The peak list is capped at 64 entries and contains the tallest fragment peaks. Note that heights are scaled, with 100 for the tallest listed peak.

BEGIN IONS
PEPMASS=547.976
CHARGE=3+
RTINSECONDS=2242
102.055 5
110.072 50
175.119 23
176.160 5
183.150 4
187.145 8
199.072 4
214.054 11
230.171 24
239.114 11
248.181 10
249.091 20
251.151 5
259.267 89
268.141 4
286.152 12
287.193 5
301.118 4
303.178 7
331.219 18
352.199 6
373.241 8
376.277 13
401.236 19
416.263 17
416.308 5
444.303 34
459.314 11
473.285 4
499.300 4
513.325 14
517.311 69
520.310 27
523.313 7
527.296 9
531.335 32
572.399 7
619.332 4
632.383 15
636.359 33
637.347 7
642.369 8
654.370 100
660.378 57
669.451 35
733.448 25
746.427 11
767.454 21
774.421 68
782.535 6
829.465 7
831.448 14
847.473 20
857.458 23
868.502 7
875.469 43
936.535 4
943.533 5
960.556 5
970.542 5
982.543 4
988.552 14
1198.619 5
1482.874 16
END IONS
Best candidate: [TMT6plex]-TISENTLHTIQR (prob. 0.99)
Monoisotopic mass: 1640.9049 Da; Cleavages seen: 11 of 11; Protein match: 5-amino-6-(5-phospho-D-ribitylamino)uracil phosphatase YitU (yitU, P70947); Observed mass: 1640.906 Da; Stretches of unproven order: none
Annotated peaks: 102.055: Imm-E, 110.072: Imm-H, 175.119: y1, 230.171: intact tag, 239.114: internal HT, 251.151: internal LH, 286.152: y2-NH3, 303.178: y2, 331.219: b1, 352.199: internal TLH, 416.263: y3, 416.308: a2, 444.303: b2, 499.300: y4-H2O, 513.325: b3-H2O, 517.311: y4, 531.335: b3, 632.383: a4, 636.359: y5-H2O, 637.347: y5-NH3, 642.369: b4-H2O, 654.370: y5, 660.378: b4, 746.427: a5, 767.454: y6, 774.421: b5, 847.473: a6, 857.458: b6-H2O, 868.502: y7, 875.469: b6, 960.556: a7, 970.542: b7-H2O, 982.543: y8, 988.552: b7, 1198.619: y10

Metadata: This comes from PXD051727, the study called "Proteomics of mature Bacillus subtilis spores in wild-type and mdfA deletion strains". The sample analysed here came from Bacillus subtilis PY79. Conditions of this sample: strain: PY79; material: mature spores; extract: high pH reversed-phase peptide fraction; fraction: 4. Digestion protease: trypsin. These spectra were measured on Orbitrap Fusion.